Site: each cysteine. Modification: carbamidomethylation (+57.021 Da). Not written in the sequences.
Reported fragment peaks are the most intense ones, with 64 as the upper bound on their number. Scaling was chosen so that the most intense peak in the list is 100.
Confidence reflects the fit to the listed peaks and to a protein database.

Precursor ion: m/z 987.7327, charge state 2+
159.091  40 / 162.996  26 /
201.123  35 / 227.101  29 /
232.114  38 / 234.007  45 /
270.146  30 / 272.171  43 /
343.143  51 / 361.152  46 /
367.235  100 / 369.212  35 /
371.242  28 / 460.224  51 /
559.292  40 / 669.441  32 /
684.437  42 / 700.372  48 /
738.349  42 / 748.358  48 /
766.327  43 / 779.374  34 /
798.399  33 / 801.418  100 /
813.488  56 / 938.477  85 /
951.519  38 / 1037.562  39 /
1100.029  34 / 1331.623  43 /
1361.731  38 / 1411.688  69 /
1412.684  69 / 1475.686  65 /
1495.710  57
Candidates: unassigned
Precursor neutral mass: 1973.451 Da

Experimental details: Origin (species): Homo sapiens. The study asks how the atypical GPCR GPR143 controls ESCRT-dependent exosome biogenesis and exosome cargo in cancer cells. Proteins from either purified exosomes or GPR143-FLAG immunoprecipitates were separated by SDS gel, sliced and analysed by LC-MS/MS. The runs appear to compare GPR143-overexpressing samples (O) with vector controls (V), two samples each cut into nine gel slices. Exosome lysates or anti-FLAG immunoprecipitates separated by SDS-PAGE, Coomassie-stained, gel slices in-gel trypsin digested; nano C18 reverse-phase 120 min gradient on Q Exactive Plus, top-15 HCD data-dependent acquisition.